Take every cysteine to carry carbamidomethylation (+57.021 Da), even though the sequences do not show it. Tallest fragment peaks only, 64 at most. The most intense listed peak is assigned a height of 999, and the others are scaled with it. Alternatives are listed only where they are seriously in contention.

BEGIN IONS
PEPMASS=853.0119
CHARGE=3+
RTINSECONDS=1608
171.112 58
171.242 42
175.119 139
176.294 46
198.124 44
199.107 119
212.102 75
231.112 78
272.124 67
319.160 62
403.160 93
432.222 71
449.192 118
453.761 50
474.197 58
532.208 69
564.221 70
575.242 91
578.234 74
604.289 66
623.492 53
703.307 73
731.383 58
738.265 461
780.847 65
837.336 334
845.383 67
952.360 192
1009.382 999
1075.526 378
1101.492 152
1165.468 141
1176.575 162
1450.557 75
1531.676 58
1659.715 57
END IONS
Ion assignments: no assignments
Candidate sequences: none found
Observed mass: 2556.014 Da

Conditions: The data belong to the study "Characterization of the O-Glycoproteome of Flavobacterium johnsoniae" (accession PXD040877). Sample species: Flavobacterium johnsoniae UW101. The sample: strain: UW101; extract: SDS-PAGE gel bands, trypsin digest. The proteins underwent trypsin digestion. Spectrometer: Orbitrap Fusion Lumos.